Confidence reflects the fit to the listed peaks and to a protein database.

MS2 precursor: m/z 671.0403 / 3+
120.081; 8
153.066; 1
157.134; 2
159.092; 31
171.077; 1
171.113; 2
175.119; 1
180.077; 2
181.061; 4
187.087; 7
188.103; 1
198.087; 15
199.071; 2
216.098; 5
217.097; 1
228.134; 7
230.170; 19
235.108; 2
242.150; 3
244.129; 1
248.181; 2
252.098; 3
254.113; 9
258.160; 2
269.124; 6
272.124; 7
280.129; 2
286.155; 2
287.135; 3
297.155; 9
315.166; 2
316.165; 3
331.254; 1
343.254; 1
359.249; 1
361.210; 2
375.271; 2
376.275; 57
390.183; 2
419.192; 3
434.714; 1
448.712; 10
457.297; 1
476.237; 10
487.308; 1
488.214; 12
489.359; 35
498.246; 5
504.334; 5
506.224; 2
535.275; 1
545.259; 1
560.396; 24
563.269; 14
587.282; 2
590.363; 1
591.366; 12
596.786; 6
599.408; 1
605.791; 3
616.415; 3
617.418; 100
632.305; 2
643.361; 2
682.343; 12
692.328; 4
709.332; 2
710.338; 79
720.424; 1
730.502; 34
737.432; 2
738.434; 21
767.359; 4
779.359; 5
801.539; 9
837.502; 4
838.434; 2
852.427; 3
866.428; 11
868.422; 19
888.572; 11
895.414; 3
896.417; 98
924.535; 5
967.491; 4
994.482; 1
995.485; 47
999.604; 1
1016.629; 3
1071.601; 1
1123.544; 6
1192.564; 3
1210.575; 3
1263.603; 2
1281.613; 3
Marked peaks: y1 +K(tmt) (376.275), y2 +I (489.359), y3 +A (560.396), y4 +G (617.418), y5 +I (730.502), y6 +A (801.539), y7 +S (888.572), y8 +Q (1016.629), b1 +(tmt)-M (361.210), b2 +D (476.237), b3 +S (563.269), b4 +F (710.338), b5 +W (896.417), b6 +V (995.485), b7 +Q (1123.544), b8 +S (1210.575), b9 +A (1281.613), y1-NH3 (359.249), y4-H2O (599.408), y8-NH3 (999.604), b3-H2O (545.259), b4-H2O (692.328), b8-H2O (1192.564), b9-H2O (1263.603), a3 (535.275), a4 (682.343), a5 (868.422), a6 (967.491), int(IG) (171.113), int(QS-CO) (188.103), int(QS-H2O) (198.087), int(QS) (216.098), int(SF-H2O) (217.097), int(VQ) (228.134), int(SF) (235.108), int(AIG) (242.150), int(WV-CO) (258.160), int(QSA-H2O) (269.124), int(WV) (286.155), int(QSA) (287.135), int(VQS-H2O) (297.155), int(VQS) (315.166), immonium F (120.081), immonium W (159.092), cleaved tag (230.170)
Likeliest peptide: (tmt)-MDSFWVQSAIGAIK(tmt)
How sure: high, 99%
Modifications: a TMT 6/10/11-plex tag on the N-terminus and a TMT 6/10/11-plex tag on K14 | Calculated monoisotopic mass: 2010.1014 Da | Precursor mass error: -1.2 ppm | Bonds covered: 13 of 13 | Residues the ladder does not order: none

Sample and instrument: The sample comes from Drosophila melanogaster. The sample: run type: fraction series; strain: w1118; material: thorax (skeletal muscle), male; mixed conditions: age 1 week and 8 weeks; fraction: 13. The digesting enzyme was trypsin. These are HCD spectra acquired on Orbitrap Fusion.